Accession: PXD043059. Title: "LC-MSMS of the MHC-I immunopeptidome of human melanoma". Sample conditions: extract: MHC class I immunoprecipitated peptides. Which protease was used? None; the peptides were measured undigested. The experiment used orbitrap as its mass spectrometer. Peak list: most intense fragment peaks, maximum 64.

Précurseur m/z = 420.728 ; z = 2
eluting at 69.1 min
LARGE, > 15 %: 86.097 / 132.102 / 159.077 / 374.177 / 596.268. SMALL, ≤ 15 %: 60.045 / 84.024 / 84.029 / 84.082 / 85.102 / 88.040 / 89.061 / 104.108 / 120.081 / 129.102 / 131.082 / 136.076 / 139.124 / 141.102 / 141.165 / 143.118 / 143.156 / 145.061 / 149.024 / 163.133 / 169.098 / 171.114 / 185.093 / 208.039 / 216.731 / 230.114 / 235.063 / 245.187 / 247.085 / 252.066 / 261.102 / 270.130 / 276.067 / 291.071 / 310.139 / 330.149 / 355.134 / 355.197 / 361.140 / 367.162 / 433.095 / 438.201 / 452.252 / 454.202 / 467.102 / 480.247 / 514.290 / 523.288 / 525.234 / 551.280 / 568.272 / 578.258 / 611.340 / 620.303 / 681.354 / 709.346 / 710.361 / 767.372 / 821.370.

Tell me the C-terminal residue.
L/I (leucine or isoleucine).

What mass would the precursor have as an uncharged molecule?
Neutral mass = 2 × (m/z − 1.00728) = 839.441 Da.

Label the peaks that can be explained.
132.102 -> y1 +L; 245.187 -> y2 +L; 514.290 -> y5 +PDG; 611.340 -> y6 +P; 159.077 -> b2 +SA; 230.114 -> b3 +A; 596.268 -> b7; 709.346 -> b8 +L; 578.258 -> b7-H2O; 60.045 -> a1; 131.082 -> a2; 568.272 -> a7; 681.354 -> a8; 141.102 -> int(AP-CO); 143.118 -> int(GL-CO); 169.098 -> int(AP); 171.114 -> int(GL); 310.139 -> int(PPD); 367.162 -> int(PPDG); 480.247 -> int(PPDGL); 86.097 -> imm. L/I; 88.040 -> imm. D

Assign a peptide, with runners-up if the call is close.
SAAPPDGLL, 0.90; else TQPPGDIL, 0.05

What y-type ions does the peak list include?
y1, y2, y5 and y6.

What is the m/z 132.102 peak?
The peak at m/z 132.102 is y1: the last residue (L), charge 1+.

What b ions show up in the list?
b2, b3, b7 and b8.